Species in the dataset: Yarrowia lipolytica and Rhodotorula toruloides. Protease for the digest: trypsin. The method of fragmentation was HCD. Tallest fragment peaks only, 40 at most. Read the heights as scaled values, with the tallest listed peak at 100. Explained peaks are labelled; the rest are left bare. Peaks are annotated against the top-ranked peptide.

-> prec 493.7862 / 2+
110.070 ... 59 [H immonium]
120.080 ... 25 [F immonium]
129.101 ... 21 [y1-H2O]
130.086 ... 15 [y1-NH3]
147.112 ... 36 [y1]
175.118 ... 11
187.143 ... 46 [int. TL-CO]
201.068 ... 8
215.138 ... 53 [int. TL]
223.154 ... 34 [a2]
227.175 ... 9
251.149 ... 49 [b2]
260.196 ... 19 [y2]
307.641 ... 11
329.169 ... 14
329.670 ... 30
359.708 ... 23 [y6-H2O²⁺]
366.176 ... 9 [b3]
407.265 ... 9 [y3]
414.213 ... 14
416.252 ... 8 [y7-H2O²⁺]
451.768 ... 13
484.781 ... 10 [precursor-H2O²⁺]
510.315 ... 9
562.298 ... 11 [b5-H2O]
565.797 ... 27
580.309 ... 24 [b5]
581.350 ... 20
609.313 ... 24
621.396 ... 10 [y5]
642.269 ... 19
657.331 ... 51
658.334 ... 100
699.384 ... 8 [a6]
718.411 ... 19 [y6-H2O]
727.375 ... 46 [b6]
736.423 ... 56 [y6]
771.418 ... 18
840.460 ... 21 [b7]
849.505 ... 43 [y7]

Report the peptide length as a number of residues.
A total of 8 residues.

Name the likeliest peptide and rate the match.
HLDTLFLK (99%)
Likely co-fragmented peptide: IHYC[Nethylmaleimide]ISC[Nethylmaleimide]AIHAHVVR/4 at m/z 493.75, with y1 175.118, b3 414.213, y4 510.315, y5 581.350, b4 642.269